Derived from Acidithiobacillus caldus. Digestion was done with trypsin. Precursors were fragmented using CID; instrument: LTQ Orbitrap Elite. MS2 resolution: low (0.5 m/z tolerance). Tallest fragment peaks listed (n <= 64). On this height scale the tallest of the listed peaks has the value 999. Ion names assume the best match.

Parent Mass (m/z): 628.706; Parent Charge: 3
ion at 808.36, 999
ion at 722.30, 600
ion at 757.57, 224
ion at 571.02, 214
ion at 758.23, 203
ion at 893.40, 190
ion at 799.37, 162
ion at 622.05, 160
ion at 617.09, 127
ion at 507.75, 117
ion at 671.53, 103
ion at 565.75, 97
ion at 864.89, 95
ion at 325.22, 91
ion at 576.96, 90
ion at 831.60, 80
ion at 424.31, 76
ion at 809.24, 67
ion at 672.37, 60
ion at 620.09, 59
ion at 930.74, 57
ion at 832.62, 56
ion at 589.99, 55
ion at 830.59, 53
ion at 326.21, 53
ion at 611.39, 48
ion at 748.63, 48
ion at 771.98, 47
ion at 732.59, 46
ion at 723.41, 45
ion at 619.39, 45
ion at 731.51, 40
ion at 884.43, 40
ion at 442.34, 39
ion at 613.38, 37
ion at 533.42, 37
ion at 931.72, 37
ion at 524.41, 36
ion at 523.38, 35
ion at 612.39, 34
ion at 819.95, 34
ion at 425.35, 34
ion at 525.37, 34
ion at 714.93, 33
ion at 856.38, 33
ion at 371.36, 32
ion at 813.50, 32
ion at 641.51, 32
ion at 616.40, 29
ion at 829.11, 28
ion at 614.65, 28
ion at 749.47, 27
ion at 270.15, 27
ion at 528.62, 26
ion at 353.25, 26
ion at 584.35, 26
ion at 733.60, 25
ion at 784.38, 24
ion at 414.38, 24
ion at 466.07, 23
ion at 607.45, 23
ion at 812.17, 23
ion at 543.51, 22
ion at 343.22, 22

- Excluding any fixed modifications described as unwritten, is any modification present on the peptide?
  None to report.

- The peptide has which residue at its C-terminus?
  That is lysine (K).

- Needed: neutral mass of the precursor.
  The calculation (m/z − 1.00728) × 3 returns 1883.096 Da.

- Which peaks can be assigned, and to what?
  270.15 = b3; 353.25 = b4-18; 424.31 = b5-18; 442.34 = b5; 507.75 = y9-18^2+; 565.75 = y10^2+; 576.96 = y16^3+; 584.35 = y5; 622.05 = y11^2+; 641.51 = y6; 671.53 = y12^2+; 722.30 = y13^2+; 757.57 = y14^2+; 808.36 = y15^2+; 864.89 = y16^2+; 893.40 = y17^2+

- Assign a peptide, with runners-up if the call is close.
  VGITATVIPEYVGLARPK
How sure: 0.99

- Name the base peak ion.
  m/z 808.36, ion y15^2+, the last 15 residues (TATVIPEYVGLARPK), charge 2+.

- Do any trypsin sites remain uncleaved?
  There are none.

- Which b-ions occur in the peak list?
  b3 and b5.

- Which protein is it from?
  AAA domain-containing protein (BAE27_02320, A0A1E7YQ84), residues 289 to 306.